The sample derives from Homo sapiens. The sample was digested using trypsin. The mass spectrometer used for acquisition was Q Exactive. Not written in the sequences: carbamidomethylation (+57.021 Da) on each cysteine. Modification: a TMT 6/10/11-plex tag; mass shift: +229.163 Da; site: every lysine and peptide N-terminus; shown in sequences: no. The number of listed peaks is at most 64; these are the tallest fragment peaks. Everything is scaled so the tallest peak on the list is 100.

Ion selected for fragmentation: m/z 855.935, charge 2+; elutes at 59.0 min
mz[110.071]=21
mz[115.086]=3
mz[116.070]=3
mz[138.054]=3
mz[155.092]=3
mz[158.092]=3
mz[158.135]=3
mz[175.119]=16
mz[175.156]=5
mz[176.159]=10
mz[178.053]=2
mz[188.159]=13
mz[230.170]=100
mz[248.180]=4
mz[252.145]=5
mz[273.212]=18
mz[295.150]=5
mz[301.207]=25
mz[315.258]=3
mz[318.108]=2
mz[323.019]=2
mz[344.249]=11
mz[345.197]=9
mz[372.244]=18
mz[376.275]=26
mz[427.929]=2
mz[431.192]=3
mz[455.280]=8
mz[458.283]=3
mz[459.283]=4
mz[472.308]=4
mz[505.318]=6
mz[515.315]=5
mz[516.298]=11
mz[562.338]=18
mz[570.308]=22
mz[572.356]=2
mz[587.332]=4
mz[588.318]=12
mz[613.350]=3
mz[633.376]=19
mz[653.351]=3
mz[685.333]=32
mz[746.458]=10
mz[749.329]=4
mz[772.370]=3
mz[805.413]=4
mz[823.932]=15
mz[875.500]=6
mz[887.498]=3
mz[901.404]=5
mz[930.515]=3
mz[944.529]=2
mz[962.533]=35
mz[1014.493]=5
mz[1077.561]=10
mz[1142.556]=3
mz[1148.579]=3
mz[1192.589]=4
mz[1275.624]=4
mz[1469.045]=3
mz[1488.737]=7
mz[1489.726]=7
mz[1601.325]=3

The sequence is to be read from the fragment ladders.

With a charge of 2+, the precursor at m/z 855.935 amounts to 1709.855 Da as a neutral molecule.

y ions, from the C-terminus, starting at water plus a proton (19.018):
y1 376.275: +357.257 = K(+229.16)
y2 505.318: +129.043 = E
y3 562.338: +57.020 = G
y4 633.376: +71.038 = A
y5 746.458: +113.082 = L/I
y6 875.500: +129.042 = E
y7 962.533: +87.033 = S
y8 1077.561: +115.028 = tentatively D
y9 1192.589: +115.028 = D
Step from the last y ion to MH+: 518.27 = a stretch of undetermined residues

b series, read from the N-terminus, beginning at a proton (1.007):
b1 301.207: +300.200 = A with the terminal +229.16
b2 372.244: +71.037 = A
b 749.329: +377.085 = a stretch of undetermined residues

From b 372.244, y 1192.589 and the neutral mass: 147.04 = M(+15.99)

Reading, N- to C-terminus: AAM[+15.9949]D[115.028]SELAGEK (unresolved stretches are given as masses). Leu and Ile weigh the same, so both are written L.

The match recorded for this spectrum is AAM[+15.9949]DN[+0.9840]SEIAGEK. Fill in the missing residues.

The gap of 115.028 is N[+0.9840], calculated 115.027.
The peptide's calculated mass is 1709.855 Da.

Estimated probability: 0.99
Matched peaks: 376.275 y1+ | 505.318 y2+ | 562.338 y3+ | 633.376 y4+ | 746.458 y5+ | 875.500 y6+ | 962.533 y7+ | 1077.561 y8+ | 1192.589 y9+ | 301.207 b1+ | 372.244 b2+ | 749.329 b5+ | 944.529 y7-H2O+ | 1275.624 y10-CH4SO+ | 455.280 b3-CH4SO+ | 570.308 b4-CH4SO+ | 685.333 b5-CH4SO+ | 772.370 b6-CH4SO+ | 901.404 b7-CH4SO+ | 1014.493 b8-CH4SO+ | 1142.556 b10-CH4SO+ | 273.212 a1+ | 344.249 a2+ | 823.932 precursor-CH4SO++ | 230.170 cleaved tag